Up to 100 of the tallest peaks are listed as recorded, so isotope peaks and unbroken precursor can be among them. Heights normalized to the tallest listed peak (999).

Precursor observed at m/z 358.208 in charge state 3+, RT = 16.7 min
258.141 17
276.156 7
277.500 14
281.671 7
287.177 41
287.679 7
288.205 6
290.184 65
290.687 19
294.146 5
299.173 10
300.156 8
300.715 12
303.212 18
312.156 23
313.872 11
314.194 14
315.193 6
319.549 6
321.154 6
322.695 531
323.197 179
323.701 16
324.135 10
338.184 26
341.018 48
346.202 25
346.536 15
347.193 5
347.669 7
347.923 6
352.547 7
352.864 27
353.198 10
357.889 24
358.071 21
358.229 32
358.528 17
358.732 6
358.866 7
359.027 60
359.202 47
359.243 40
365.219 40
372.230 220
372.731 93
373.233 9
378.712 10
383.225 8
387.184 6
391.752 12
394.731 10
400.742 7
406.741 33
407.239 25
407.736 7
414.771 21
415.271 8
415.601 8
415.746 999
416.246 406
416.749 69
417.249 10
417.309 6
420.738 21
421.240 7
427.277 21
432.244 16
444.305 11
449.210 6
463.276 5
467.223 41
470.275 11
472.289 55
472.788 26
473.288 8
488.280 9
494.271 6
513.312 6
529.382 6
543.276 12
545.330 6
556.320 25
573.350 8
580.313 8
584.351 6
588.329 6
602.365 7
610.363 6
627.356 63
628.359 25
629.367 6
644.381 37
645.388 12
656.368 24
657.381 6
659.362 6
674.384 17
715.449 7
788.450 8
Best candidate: ELSVAEIRR (confidence 99%)
Matched intensity: 75%
Backbone bonds with an ion: 6 of 8
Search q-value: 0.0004
Protein: Peptidase, U32 family (MXAN_5839, Q1D047)
Taxon: Myxococcus xanthus
Precursor neutral mass: 1071.602 Da
Peak identities: 444.305 [y3]; 573.350 [y4]; 287.177 [y4 2+]; 644.381 [y5]; 322.695 [y5 2+]; 372.230 [y6 2+]; 415.746 [y7 2+]; 277.500 [y7 3+]; 472.289 [y8 2+]; 315.193 [y8 3+]; 314.194 [y2-NH3]; 427.277 [y3-NH3]; 556.320 [y4-NH3]; 627.356 [y5-NH3]; 406.741 [y7-H2O 2+]; 312.156 [b3-H2O]; 300.156 [int VAE]; 470.275 [int AEIR]; 287.679 [y4 2+ 13C]; 323.197 [y5 2+ 13C]; 323.701 [y5 2+ 13C2]; 372.731 [y6 2+ 13C]; 373.233 [y6 2+ 13C2]; 407.239 [y7-H2O 2+ 13C]; 416.246 [y7 2+ 13C]; 416.749 [y7 2+ 13C2]; 417.249 [y7 2+ 13C3]; 472.788 [y8 2+ 13C]; 473.288 [y8 2+ 13C2]; 628.359 [y5-NH3 13C]; 629.367 [y5-NH3 13C2]; 645.388 [y5 13C]

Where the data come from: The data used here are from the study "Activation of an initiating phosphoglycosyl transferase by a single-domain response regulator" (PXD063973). Species: Myxococcus xanthus DK 1622. The protein sample was treated with trypsin for digestion. Fragmentation: HCD; instrument: Orbitrap Exploris 480.